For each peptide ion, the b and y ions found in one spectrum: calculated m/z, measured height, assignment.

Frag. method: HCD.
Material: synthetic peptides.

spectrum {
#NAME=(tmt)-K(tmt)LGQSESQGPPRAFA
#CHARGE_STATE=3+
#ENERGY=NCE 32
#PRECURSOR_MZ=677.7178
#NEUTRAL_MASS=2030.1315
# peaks
294.2177[222] <b1(2+)> | 350.7597[222] <b2(2+)> | 379.2704[222] <b3(2+)> | 443.2997[444] <b4(2+)> | 486.8158[333] <b5(2+)> | 551.3370[556] <b6(2+)> | 594.8531[333] <b7(2+)> | 658.3671[444] <y6> | 658.8824[556] <b8(2+)> | 687.3931[1000] <b9(2+)> |
715.3886[444] <y7> | 843.4471[111] <y8> | 930.4792[333] <y9> | 1146.5538[111] <y11>
}

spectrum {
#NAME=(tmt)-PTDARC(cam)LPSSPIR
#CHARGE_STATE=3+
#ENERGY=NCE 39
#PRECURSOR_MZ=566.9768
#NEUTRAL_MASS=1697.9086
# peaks
175.1190[490] <y1> | 288.2030[20] <y2> | 328.6899[40] <y6(2+)> | 385.2558[40] <y3> | 385.7216[80] <b5(2+)> | 428.2707[40] <b2> | 465.7369[60] <b6(2+)> | 472.2878[40] <y4> | 522.2789[50] <b7(2+)> | 543.2976[680] <b3> |
559.3198[70] <y5> | 578.8164[1000] <y10(2+)> | 614.3347[120] <b4> | 656.3726[380] <y6> | 657.8373[160] <b10(2+)> | 706.3637[30] <b11(2+)> | 762.9057[110] <b12(2+)> | 769.4567[80] <y7> | 770.4358[50] <b5> | 929.4873[80] <y8>
}

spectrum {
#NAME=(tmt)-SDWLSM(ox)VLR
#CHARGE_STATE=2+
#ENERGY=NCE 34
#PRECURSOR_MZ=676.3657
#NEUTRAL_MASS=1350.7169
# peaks
175.1190[690] <y1> | 288.2030[70] <y2> | 317.2022[140] <b1> | 387.2714[50] <y3> | 432.2292[1000] <b2> | 618.3085[180] <b3> | 621.3389[50] <y5> | 731.3926[220] <b4> | 734.4229[30] <y6> | 818.4246[120] <b5> |
920.5023[190] <y7> | 965.4600[100] <b6> | 1035.5292[30] <y8> | 1064.5284[80] <b7> | 1177.6124[40] <b8>
}

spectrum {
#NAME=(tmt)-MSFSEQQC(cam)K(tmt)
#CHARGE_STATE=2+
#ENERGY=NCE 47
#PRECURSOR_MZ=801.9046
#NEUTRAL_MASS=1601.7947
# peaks
361.2107[1000] <b1> | 376.2757[560] <y1> | 448.2427[940] <b2> | 536.3064[330] <y2> | 595.3112[360] <b3> | 664.3650[180] <y3> | 682.3431[320] <b4> | 792.4235[70] <y4> | 811.3857[280] <b5> | 939.4443[80] <b6>
}

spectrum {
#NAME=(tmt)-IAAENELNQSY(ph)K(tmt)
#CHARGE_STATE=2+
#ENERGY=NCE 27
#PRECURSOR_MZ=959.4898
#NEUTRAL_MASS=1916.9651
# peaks
343.2543[1000] <b1> | 376.2757[460] <y1> | 414.2914[710] <b2> | 485.3285[480] <b3> | 614.3711[650] <b4> | 619.3054[240] <y2> | 706.3374[470] <y3> | 728.4140[270] <b5> | 788.3663[70] <y11(2+)> | 834.3960[80] <y4> |
857.4566[530] <b6> | 948.4389[500] <y5> | 970.5406[510] <b7> | 1061.5229[340] <y6> | 1084.5836[210] <b8> | 1190.5656[90] <y7> | 1212.6422[240] <b9> | 1299.6742[140] <b10> | 1304.6085[350] <y8> | 1433.6511[130] <y9> |
1504.6882[290] <y10> | 1542.7039[100] <b11> | 1575.7253[380] <y11>
}

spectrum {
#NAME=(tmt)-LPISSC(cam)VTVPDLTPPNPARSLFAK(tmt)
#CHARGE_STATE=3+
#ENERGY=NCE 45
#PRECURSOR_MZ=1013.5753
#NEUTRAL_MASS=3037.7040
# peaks
343.2543[1000] <b1> | 376.2757[310] <y1> | 440.3070[190] <b2> | 447.3128[170] <y2> | 553.3911[280] <b3> | 559.8478[50] <y8(2+)> | 594.3813[180] <y3> | 640.4232[190] <b4> | 665.3956[40] <y10(2+)> | 707.4653[80] <y4> |
713.9221[230] <y11(2+)> | 764.4459[20] <y12(2+)> | 794.4974[160] <y5> | 820.9879[60] <y13(2+)> | 887.4858[270] <b6> | 927.0278[50] <y15(2+)> | 950.5984[30] <y6> | 986.5542[140] <b7> | 1076.6200[20] <y18(2+)> | 1087.6019[150] <b8> |
1118.6884[110] <y8> | 1156.6354[30] <y19(2+)> | 1186.6703[40] <b9> | 1283.7230[60] <b10> | 1329.7841[120] <y10> | 1426.8368[300] <y11> | 1527.8845[20] <y12> | 1640.9685[100] <y13> | 1853.0482[70] <y15>
}

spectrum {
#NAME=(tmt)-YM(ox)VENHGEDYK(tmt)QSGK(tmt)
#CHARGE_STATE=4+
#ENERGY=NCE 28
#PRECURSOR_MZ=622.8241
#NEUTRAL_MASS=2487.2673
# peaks
376.2757[31] <y1> | 433.2972[62] <y2> | 503.3265[62] <y5(2+)> | 510.2445[308] <b6(2+)> | 520.3292[46] <y3> | 536.2911[231] <y10(3+)> | 538.7552[138] <b7(2+)> | 540.2689[46] <b2> | 574.3055[415] <y11(3+)> | 584.8582[354] <y6(2+)> |
603.2766[123] <b8(2+)> | 614.3029[261] <b11(3+)> | 617.3196[169] <y12(3+)> | 639.3373[62] <b3> | 642.3716[231] <y7(2+)> | 648.3878[62] <y4> | 656.9891[46] <b12(3+)> | 660.7900[169] <b9(2+)> | 685.9997[77] <b13(3+)> | 706.8929[169] <y8(2+)> |
735.4036[1000] <y9(2+)> | 742.3217[31] <b10(2+)> | 768.3799[123] <b4> | 803.9331[77] <y10(2+)> | 860.9546[77] <y11(2+)> | 882.4229[108] <b5>
}

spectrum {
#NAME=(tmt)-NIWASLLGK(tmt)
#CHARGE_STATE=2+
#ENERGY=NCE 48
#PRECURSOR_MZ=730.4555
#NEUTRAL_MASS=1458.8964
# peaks
344.2131[1000] <b1> | 376.2757[90] <y1> | 433.2972[210] <y2> | 457.2972[320] <b2> | 546.3813[100] <y3> | 643.3765[110] <b3> | 659.4653[30] <y4> | 714.4136[80] <b4> | 746.4974[30] <y5> | 801.4457[70] <b5> |
817.5345[30] <y6> | 1003.6138[10] <y7>
}

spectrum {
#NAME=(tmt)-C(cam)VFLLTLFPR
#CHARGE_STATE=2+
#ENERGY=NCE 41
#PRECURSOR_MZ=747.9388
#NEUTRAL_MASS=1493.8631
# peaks
175.1190[470] <y1> | 272.1717[510] <y2> | 390.2009[890] <b1> | 419.2401[140] <y3> | 489.2693[480] <b2> | 532.3242[120] <y4> | 633.3719[100] <y5> | 636.3377[1000] <b3> | 746.4559[180] <y6> | 749.4218[940] <b4> |
859.5400[170] <y7> | 862.5058[600] <b5> | 963.5535[390] <b6> | 1006.6084[330] <y8> | 1105.6769[290] <y9>
}

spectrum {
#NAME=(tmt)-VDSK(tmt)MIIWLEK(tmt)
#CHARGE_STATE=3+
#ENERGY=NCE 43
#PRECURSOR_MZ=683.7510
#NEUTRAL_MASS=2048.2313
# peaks
329.2386[240] <b1> | 376.2757[870] <y1> | 444.2656[620] <b2> | 444.7814[440] <b4(2+)> | 505.3183[640] <y2> | 510.3016[1000] <b5(2+)> | 531.2976[90] <b3> | 566.8436[890] <b6(2+)> | 618.4024[510] <y3> | 623.3857[510] <b7(2+)> |
716.4254[150] <b8(2+)> | 759.9777[10] <y8(2+)> | 772.9674[40] <b9(2+)> | 803.4938[130] <y9(2+)> | 804.4817[470] <y4> | 837.4886[30] <b10(2+)> | 861.0072[40] <y10(2+)> | 888.5555[60] <b4> | 917.5658[190] <y5> | 1019.5959[100] <b5> |
1030.6498[50] <y6> | 1132.6801[80] <b6> | 1161.6903[40] <y7> | 1245.7642[50] <b7> | 1431.8434[10] <b8>
}

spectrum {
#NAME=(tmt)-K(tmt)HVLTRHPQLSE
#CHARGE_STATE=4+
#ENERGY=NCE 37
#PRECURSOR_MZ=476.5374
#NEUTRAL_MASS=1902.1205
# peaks
148.0604[350] <y1> | 235.0925[230] <y2> | 275.1900[10] <b3(3+)> | 294.2177[80] <b1(2+)> | 362.7471[280] <b2(2+)> | 398.6010[160] <b6(3+)> | 412.2813[160] <b3(2+)> | 444.2873[460] <b7(3+)> | 468.8234[70] <b4(2+)> | 476.6382[230] <b8(3+)> |
519.3243[1000] <b9(3+)> | 540.7935[10] <y9(2+)> | 557.0190[100] <b10(3+)> | 573.2878[20] <y5> | 586.0297[30] <b11(3+)> | 587.4281[20] <b1> | 597.3978[250] <b6(2+)> | 665.9272[60] <b7(2+)> | 778.4829[60] <b9(2+)>
}

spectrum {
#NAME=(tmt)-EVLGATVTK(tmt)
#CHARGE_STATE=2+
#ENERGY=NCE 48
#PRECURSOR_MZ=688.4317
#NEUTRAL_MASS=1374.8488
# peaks
359.2128[1000] <b1> | 376.2757[170] <y1> | 458.2812[310] <b2> | 477.3234[130] <y2> | 571.3653[100] <b3> | 576.3918[30] <y3> | 628.3867[130] <b4> | 677.4395[20] <y4> | 699.4238[70] <b5> | 800.4716[40] <b6> |
805.4981[20] <y6>
}

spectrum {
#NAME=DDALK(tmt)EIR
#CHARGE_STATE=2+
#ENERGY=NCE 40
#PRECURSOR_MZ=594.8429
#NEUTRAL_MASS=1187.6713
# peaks
175.1190[890] <y1> | 231.0612[320] <b2> | 288.2030[1000] <y2> | 302.0983[370] <b3> | 386.7238[30] <b5(2+)> | 387.7554[30] <y4(2+)> | 415.1823[70] <b4> | 417.2456[60] <y3> | 444.2974[30] <y5(2+)> | 451.2451[20] <b6(2+)> |
479.8160[890] <y6(2+)> | 537.3295[370] <y7(2+)> | 772.4402[250] <b5> | 774.5035[40] <y4> | 901.4828[390] <b6>
}

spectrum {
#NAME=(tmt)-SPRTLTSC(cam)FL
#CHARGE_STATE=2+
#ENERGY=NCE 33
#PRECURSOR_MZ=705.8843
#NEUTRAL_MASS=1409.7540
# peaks
132.1019[60] <y1> | 279.1703[370] <y2> | 317.2022[320] <b1> | 392.7476[50] <b5(2+)> | 439.2010[80] <y3> | 443.2714[130] <b6(2+)> | 486.7874[120] <b7(2+)> | 566.8027[780] <b8(2+)> | 570.3561[50] <b3> | 640.3370[1000] <b9(2+)> |
784.4879[60] <b5> | 885.5355[40] <b6> | 972.5676[50] <b7> | 1094.5663[300] <y9> | 1132.5983[110] <b8>
}